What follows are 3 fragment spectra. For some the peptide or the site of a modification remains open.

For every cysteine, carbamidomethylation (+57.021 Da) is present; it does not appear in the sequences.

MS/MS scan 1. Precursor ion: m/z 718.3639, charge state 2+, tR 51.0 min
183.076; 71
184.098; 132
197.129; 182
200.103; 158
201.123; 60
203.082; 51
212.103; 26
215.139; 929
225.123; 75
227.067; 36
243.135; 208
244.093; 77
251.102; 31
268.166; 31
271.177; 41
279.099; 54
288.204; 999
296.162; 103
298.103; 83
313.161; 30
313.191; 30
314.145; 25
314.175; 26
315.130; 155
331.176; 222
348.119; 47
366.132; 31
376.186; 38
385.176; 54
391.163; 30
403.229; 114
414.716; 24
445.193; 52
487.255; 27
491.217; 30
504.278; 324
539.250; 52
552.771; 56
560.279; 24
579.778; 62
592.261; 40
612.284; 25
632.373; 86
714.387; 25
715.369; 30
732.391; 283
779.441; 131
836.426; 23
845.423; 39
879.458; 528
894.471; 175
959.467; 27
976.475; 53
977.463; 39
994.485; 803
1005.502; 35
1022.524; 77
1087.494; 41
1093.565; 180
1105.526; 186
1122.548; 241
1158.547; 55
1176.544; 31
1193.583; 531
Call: EIAQDFK[Succinyl]TDLR [strong]
Labelled peaks: 200.103 internal-AQ, 215.139 a2, 225.123 b2-H2O, 243.135 b2, 244.093 internal-QD, 271.177 y2-NH3, 288.204 y2, 296.162 b3-H2O, 314.175 b3, 315.130 internal-AQD, 376.186 internal-FK[Succinyl], 391.163 internal-QDF, 403.229 y3, 445.193 internal-K[Succinyl]TD, 487.255 y4-NH3, 491.217 internal-DFK[Succinyl], 504.278 y4, 539.250 b5-H2O, 552.771 y8-H2O++, 592.261 internal-DFK[Succinyl]T, 714.387 y5-H2O, 715.369 y5-NH3, 732.391 y5, 879.458 y6, 976.475 y7-H2O, 977.463 y7-NH3, 994.485 y7, 1105.526 y8-NH3, 1122.548 y8, 1193.583 y9

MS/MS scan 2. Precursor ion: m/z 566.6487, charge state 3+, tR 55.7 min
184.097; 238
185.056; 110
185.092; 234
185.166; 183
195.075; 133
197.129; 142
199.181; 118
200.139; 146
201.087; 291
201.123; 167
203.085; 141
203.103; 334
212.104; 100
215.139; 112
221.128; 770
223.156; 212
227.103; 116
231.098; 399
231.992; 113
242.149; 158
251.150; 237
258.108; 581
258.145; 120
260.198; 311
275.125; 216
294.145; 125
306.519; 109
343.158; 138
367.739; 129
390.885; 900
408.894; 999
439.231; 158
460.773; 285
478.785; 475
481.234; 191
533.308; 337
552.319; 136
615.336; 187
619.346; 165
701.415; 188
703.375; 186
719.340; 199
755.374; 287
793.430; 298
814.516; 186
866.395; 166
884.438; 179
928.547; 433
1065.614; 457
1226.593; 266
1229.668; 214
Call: IGAEVYHNLK[Succinyl]NVIK [weak]
Labelled peaks: 242.149 b3, 260.198 y2, 533.308 y8++, 701.415 y5, 814.516 y6, 884.438 b8, 928.547 y7, 1065.614 y8

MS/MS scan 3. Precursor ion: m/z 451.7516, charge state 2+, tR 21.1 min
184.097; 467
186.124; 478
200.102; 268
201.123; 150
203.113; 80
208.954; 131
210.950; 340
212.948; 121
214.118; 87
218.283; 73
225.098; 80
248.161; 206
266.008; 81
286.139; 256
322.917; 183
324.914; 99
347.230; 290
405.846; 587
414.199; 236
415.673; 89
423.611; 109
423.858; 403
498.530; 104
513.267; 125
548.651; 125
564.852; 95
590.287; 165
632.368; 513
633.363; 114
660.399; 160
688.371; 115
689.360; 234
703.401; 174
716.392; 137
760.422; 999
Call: AAGAGK[Succinyl]VTK [strong]
Labelled peaks: 200.102 b3, 248.161 y2, 347.230 y3, 414.199 internal-GAGK[Succinyl], 632.368 y5, 703.401 y6, 760.422 y7

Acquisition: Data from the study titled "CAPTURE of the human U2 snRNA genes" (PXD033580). Source species: Homo sapiens. CRISPR affinity purification in situ of regulatory elements (CAPTURE) was used to identify proteins associated with the tandemly repeated human U2 snRNA genes. HEK293 cells stably expressing biotinylated dCas9 and BirA were transfected with a guide RNA targeting the distal sequence element (DSE, guide 3) or the proximal sequence element (PSE, guide 6), or left without guide as a negative control. Crosslinked chromatin was pulled down with streptavidin and the proteins were identified by mass spectrometry. Digestion protease: trypsin. Fragmentation: HCD; instrument: Q Exactive.